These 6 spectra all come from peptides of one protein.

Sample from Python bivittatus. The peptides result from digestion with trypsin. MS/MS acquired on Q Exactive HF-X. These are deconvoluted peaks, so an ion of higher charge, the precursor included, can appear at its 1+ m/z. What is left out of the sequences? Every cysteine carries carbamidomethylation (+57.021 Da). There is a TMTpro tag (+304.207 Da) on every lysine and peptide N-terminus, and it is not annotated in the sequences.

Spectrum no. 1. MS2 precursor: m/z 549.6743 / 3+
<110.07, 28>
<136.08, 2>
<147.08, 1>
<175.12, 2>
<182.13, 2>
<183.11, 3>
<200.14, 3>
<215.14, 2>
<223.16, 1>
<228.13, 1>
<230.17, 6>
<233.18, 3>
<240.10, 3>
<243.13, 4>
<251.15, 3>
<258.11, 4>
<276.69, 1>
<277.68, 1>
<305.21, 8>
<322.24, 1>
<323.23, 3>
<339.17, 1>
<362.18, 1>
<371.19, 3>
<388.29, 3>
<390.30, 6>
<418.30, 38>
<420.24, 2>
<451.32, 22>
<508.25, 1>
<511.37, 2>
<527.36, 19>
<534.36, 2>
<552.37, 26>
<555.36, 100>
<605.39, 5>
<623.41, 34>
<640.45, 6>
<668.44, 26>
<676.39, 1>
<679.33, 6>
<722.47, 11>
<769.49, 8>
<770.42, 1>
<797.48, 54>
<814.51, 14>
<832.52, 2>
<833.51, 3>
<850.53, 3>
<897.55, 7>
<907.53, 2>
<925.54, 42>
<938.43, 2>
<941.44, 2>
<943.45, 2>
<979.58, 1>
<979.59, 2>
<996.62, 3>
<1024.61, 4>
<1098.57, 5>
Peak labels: 451.32 is y1, 552.37 is y2, 276.69 is y2^2, 623.41 is y3, 722.47 is y4, 850.53 is y5, 979.58 is y6, 418.30 is b1, 555.36 is b2, 668.44 is b3, 797.48 is b4, 925.54 is b5, 1024.61 is b6, 534.36 is y2-18, 605.39 is y3-18, 832.52 is y5-18, 833.51 is y5-17, 907.53 is b5-18, 390.30 is a1, 527.36 is a2, 640.45 is a3, 769.49 is a4, 897.55 is a5, 996.62 is a6, 200.14 is int. QV-28, 215.14 is int. LE-28, 223.16 is int. HL-28, 228.13 is int. QV, 240.10 is int. EQ-18, 243.13 is int. LE, 251.15 is int. HL, 258.11 is int. EQ, 371.19 is int. LEQ, 508.25 is int. HLEQ, 110.07 is immonium H, 305.21 is intact tag
Call: LHLEQVATK (99%)

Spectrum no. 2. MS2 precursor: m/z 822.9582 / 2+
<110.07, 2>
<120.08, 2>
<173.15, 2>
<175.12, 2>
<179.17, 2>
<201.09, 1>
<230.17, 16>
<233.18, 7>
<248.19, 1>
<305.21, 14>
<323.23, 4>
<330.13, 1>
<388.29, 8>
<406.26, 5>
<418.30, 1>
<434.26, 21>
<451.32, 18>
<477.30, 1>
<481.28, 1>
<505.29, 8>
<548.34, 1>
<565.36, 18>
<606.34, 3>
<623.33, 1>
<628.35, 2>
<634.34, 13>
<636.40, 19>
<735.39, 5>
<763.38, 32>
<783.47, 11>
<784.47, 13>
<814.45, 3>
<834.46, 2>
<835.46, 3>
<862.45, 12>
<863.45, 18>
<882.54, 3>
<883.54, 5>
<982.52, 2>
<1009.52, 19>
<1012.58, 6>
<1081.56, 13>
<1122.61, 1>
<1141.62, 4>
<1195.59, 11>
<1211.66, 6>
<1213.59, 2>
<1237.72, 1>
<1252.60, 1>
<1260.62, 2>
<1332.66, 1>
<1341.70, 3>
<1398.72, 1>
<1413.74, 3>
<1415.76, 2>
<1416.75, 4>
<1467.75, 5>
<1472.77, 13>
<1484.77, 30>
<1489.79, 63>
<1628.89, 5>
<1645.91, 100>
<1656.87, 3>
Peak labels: 451.32 is y1, 565.36 is y2, 636.40 is y3, 783.47 is y4, 882.54 is y5, 1211.66 is y8, 434.26 is b1, 505.29 is b2, 634.34 is b3, 763.38 is b4, 862.45 is b5, 1009.52 is b6, 548.34 is y2-17, 1122.61 is y7-18, 406.26 is a1, 477.30 is a2, 735.39 is a4, 834.46 is a5, 330.13 is int. AEE, 120.08 is immonium F, 305.21 is intact tag
Call: EAEEVFANK (99%)

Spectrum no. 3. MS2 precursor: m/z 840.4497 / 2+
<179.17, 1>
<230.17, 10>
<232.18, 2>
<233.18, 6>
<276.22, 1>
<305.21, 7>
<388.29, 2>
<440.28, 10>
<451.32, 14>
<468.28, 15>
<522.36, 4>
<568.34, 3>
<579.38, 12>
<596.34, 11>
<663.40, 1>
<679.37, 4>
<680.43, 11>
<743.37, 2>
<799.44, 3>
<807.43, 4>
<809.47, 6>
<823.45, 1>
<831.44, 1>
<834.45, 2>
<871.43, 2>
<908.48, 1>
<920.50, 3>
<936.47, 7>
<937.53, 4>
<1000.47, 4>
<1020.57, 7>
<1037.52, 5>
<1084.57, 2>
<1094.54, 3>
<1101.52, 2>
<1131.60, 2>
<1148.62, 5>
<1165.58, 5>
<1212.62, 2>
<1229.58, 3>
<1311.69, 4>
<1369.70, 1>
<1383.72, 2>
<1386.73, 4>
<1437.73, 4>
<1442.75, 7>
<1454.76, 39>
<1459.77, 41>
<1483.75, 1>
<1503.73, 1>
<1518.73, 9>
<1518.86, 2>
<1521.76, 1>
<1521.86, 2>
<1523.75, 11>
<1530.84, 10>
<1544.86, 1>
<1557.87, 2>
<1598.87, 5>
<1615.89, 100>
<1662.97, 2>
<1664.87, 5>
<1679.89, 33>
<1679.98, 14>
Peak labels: 451.32 is y1, 522.36 is y2, 579.38 is y3, 680.43 is y4, 809.47 is y5, 937.53 is y6, 1084.57 is y7, 1212.62 is y8, 468.28 is b1, 596.34 is b2, 743.37 is b3, 871.43 is b4, 1000.47 is b5, 1101.52 is b6, 1229.58 is b8, 663.40 is y4-17, 920.50 is y6-17, 1020.57 is y7-64, 1148.62 is y8-64, 679.37 is b3-64, 807.43 is b4-64, 936.47 is b5-64, 1037.52 is b6-64, 1094.54 is b7-64, 1165.58 is b8-64, 440.28 is a1, 568.34 is a2, 831.44 is parent-18^2, 1679.89 is parent, 305.21 is intact tag
Call: YQM[Oxidation]QETGAK (99%)

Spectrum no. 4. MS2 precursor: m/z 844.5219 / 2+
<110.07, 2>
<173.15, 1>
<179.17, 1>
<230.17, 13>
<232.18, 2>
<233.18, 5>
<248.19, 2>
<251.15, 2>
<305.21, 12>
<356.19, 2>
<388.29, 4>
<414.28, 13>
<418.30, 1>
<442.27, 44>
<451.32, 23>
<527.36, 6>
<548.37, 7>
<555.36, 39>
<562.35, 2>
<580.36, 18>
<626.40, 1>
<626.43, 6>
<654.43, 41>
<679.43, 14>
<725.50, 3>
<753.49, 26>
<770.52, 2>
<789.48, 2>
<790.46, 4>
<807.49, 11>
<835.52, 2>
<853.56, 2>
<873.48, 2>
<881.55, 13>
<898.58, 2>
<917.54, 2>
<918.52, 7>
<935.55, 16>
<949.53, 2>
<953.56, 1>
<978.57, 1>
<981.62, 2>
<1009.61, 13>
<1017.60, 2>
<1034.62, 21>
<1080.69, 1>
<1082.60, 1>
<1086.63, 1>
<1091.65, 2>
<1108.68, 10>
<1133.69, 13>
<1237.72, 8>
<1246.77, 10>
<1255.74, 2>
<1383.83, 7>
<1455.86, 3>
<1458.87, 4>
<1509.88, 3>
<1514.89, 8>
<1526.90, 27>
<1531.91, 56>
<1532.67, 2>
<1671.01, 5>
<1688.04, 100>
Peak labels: 451.32 is y1, 580.36 is y2, 679.43 is y3, 807.49 is y4, 935.55 is y5, 1034.62 is y6, 1133.69 is y7, 1246.77 is y8, 442.27 is b1, 555.36 is b2, 654.43 is b3, 753.49 is b4, 881.55 is b5, 1009.61 is b6, 1108.68 is b7, 1237.72 is b8, 562.35 is y2-18, 789.48 is y4-18, 790.46 is y4-17, 917.54 is y5-18, 918.52 is y5-17, 1017.60 is y6-17, 1091.65 is b7-17, 414.28 is a1, 527.36 is a2, 626.43 is a3, 725.50 is a4, 853.56 is a5, 981.62 is a6, 1080.69 is a7, 835.52 is parent-18^2, 1688.04 is parent, 356.19 is int. VQQ, 110.07 is immonium H, 305.21 is intact tag
Call: HLVVQQVEK (99%)

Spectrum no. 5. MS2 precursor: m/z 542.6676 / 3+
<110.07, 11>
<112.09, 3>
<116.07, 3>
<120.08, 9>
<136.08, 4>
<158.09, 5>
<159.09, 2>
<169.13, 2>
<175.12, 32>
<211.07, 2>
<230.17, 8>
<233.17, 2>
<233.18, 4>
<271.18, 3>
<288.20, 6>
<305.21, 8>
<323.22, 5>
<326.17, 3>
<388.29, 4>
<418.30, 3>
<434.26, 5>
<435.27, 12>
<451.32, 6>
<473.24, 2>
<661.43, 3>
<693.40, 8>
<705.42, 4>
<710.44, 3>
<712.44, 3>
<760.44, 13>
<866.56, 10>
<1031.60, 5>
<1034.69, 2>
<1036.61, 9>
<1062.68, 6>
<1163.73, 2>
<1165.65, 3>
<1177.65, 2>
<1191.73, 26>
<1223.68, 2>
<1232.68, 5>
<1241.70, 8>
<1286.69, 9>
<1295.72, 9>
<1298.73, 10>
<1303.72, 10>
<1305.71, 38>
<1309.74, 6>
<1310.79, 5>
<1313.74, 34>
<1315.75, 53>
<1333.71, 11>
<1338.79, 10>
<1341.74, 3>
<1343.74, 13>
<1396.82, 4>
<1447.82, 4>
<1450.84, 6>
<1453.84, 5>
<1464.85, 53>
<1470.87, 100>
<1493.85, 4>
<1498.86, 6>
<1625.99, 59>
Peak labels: 175.12 is y1, 288.20 is y2, 435.27 is y3, 760.44 is y6, 434.26 is b1, 866.56 is b2, 1062.68 is b4, 1191.73 is b5, 1338.79 is b6, 158.09 is y1-17, 271.18 is y2-17, 1034.69 is a4, 1163.73 is a5, 1310.79 is a6, 1625.99 is parent, 112.09 is immonium R-17, 120.08 is immonium F, 305.21 is intact tag
Call: EKPVEFIR (99%)

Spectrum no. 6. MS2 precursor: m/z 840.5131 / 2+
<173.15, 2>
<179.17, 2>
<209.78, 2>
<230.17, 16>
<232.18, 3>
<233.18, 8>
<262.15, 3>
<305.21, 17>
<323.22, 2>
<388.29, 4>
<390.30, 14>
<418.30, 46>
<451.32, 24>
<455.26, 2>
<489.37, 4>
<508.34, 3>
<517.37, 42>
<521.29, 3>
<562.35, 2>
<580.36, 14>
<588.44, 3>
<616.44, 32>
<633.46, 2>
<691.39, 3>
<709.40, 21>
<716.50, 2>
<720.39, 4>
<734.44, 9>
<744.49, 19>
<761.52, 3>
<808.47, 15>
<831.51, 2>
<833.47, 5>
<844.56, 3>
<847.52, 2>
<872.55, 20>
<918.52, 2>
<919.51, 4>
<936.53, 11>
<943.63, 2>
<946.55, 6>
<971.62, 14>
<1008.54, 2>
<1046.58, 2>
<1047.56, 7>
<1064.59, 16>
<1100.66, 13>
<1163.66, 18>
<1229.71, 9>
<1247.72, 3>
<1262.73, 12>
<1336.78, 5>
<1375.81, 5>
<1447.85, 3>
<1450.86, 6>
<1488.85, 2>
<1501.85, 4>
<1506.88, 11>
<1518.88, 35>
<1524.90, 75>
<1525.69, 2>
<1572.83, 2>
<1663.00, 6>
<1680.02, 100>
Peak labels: 451.32 is y1, 580.36 is y2, 709.40 is y3, 808.47 is y4, 936.53 is y5, 1064.59 is y6, 1163.66 is y7, 1262.73 is y8, 418.30 is b1, 517.37 is b2, 616.44 is b3, 744.49 is b4, 872.55 is b5, 971.62 is b6, 1100.66 is b7, 1229.71 is b8, 562.35 is y2-18, 691.39 is y3-18, 918.52 is y5-18, 919.51 is y5-17, 1046.58 is y6-18, 1047.56 is y6-17, 390.30 is a1, 489.37 is a2, 588.44 is a3, 716.50 is a4, 844.56 is a5, 943.63 is a6, 831.51 is parent-18^2, 1680.02 is parent, 455.26 is int. VVQQ, 305.21 is intact tag
Call: LVVQQVEEK (99%)

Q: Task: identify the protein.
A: non-specific serine/threonine protein kinase (LOC103055966, A0A9F2RC33).